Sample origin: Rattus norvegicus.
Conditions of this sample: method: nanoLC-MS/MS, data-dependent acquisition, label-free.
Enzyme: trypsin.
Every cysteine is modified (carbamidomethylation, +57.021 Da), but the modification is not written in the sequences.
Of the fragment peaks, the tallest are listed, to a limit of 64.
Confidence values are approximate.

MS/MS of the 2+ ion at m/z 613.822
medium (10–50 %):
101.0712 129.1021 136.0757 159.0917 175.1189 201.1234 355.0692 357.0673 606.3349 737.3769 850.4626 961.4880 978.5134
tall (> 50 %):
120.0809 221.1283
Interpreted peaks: 175.1189 -> y1+ +R | 606.3349 -> y5+ | 737.3769 -> y6+ +M | 850.4626 -> y7+ +L | 978.5134 -> y8+ +Q | 961.4880 -> y8-NH3+ | 221.1283 -> a2+ | 101.0712 -> Q immonium | 120.0809 -> F immonium
Best candidate: TFQLMNLFGR
Confidence in the match: very strong
Share of listed intensity explained: 76%
Bonds covered: 5 of 9
From protein: Alpha-2u globulin (Mup5, Q9JJI2)
Location: 132-141
Protein's organism: Rattus norvegicus
Cleavage: one end was not made by the enzyme
Order not shown by the fragments: T1-F2, N6-G9